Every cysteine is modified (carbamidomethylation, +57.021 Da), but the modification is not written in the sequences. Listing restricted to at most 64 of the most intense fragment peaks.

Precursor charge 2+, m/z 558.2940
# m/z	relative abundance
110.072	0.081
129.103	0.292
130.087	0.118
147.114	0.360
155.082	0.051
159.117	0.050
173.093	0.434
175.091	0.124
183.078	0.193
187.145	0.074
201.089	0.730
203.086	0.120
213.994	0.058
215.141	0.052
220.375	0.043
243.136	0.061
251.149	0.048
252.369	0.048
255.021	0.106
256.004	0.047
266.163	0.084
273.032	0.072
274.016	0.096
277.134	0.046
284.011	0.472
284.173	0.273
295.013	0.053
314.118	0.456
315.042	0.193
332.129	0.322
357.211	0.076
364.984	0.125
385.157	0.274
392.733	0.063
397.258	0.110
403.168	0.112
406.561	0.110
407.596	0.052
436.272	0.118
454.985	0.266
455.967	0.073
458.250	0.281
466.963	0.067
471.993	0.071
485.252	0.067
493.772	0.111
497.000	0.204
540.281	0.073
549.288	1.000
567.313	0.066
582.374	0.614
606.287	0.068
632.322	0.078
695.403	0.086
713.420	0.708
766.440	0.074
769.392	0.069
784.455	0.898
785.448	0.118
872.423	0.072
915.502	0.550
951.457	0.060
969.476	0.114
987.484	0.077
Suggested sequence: EAMAMGKLHK
Estimated confidence: very strong, 99%
Mods: none | Molecular formula: C47H82N14O13S2 | Theoretical neutral mass: 1114.5627 Da | Mass error: +9.6 ppm | Bond coverage: 8 of 9 | Residues the ladder does not order: G6-K7
Annotation: H immonium (110.072), y1-18 (129.103), y1-17 (130.087), y1 (147.114), a2 (173.093), internal AM-28 (175.091), b2-18 (183.078), b2 (201.089), internal AM (203.086), y2-18 (266.163), y2 (284.173), b3-18 (314.118), b3 (332.129), y6^2 (357.211), b4-18 (385.157), y7^2 (392.733), y3 (397.258), b4 (403.168), internal GKLH (436.272), y8^2 (458.250), y9-17^2 (485.252), y9^2 (493.772), parent-18^2 (549.288), y5 (582.374), y6 (713.420), y7 (784.455), y8 (915.502), b9-18 (951.457), b9 (969.476)

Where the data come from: The sample was prepared from Homo sapiens. Protein digestion was performed with trypsin. The method of fragmentation was HCD.